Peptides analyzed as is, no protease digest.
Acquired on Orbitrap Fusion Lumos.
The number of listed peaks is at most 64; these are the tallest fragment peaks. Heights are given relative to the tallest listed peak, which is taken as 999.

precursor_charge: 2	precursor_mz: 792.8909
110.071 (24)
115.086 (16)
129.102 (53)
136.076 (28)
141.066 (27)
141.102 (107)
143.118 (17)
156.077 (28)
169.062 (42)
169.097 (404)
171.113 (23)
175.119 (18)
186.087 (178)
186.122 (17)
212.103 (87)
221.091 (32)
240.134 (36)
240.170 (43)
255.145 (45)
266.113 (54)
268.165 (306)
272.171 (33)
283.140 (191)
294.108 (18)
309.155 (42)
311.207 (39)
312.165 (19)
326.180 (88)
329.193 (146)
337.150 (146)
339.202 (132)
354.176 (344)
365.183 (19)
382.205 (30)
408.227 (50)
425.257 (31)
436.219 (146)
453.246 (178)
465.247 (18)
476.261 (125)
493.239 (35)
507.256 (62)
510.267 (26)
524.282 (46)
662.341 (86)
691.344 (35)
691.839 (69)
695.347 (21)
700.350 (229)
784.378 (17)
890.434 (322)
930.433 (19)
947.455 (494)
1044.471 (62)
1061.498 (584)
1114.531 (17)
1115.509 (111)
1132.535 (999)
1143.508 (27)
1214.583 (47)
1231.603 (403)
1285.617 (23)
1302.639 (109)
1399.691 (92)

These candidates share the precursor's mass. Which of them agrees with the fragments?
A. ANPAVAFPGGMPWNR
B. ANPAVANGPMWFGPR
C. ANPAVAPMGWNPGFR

B

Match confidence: 98%
Marked peaks:
  141.102 internal PA-CO
  143.118 internal AV-CO
  169.062 b2-NH3
  169.097 internal PA
  171.113 internal AV
  175.119 y1
  186.087 b2
  212.103 internal NP
  255.145 a3
  266.113 b3-NH3
  268.165 internal PAV
  272.171 y2
  283.140 b3
  312.165 y3-NH3
  326.180 a4
  329.193 y3
  337.150 b4-NH3
  339.202 internal PAVA
  354.176 b4
  382.205 internal NPAV
  436.219 b5-NH3
  453.246 b5
  476.261 y4
  507.256 b6-NH3
  510.267 internal PAVANG
  524.282 b6
  662.341 y5
  691.839 y13-NH3²⁺
  695.347 b8
  700.350 y13²⁺
  784.378 p-NH3²⁺
  890.434 y7
  930.433 y8-NH3
  947.455 y8
  1044.471 y9-NH3
  1061.498 y9
  1115.509 y10-NH3
  1132.535 y10
  1214.583 y11-NH3
  1231.603 y11
  1285.617 y12-NH3
  1302.639 y12
  1399.691 y13